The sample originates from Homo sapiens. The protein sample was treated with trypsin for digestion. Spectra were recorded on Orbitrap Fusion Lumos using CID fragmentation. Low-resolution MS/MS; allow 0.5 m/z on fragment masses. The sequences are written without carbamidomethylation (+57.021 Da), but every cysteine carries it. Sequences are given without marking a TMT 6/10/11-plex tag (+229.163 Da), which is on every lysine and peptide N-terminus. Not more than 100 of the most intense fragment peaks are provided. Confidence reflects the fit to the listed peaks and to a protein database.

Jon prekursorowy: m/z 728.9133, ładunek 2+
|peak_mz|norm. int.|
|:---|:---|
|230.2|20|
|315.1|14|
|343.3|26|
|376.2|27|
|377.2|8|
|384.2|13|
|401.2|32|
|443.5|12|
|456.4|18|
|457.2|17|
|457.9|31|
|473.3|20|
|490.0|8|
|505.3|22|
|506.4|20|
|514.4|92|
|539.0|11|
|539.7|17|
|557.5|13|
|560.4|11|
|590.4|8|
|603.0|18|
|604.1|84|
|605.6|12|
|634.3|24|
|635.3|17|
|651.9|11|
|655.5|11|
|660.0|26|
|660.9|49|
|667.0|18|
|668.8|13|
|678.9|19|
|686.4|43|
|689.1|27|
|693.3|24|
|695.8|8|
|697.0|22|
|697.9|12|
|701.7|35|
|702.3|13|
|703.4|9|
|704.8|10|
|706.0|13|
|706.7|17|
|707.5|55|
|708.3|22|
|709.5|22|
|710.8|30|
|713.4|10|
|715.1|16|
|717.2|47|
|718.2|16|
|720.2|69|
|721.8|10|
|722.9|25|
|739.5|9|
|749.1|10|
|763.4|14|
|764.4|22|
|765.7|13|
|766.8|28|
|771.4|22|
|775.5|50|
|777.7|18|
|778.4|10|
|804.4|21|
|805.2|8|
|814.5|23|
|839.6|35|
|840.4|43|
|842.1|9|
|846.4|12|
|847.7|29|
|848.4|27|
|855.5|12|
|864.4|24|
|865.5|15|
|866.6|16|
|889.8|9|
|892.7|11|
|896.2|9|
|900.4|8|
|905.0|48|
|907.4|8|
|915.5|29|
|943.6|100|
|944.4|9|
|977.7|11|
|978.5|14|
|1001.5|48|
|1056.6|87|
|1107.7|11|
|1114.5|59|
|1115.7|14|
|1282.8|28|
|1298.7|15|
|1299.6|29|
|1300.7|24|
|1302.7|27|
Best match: LITEQELPER - 0.99
Mods: only the fixed ones; Formula: C61[13C]4H110N15[15N]O21; Precursor mass error: -1.1 ppm; Bond coverage: 8 of 9; From protein: Dynamin-binding protein (DNMBP, Q6XZF7); Position in protein: 595-604; Protein's organism: Homo sapiens; Measured neutral mass: 1455.812 Da; Residues whose order the peaks leave open: P8-E9
What each peak is: 343.3 b1, 384.2 y3-17, 401.2 y3, 456.4 b2, 514.4 y4, 557.5 b3, 686.4 b4, 720.2 precursor-18^2, 771.4 y6, 814.5 b5, 900.4 y7, 943.6 b6, 944.4 b6 isotope, 1001.5 y8, 1056.6 b7, 1114.5 y9, 1115.7 y9 isotope, 1282.8 b9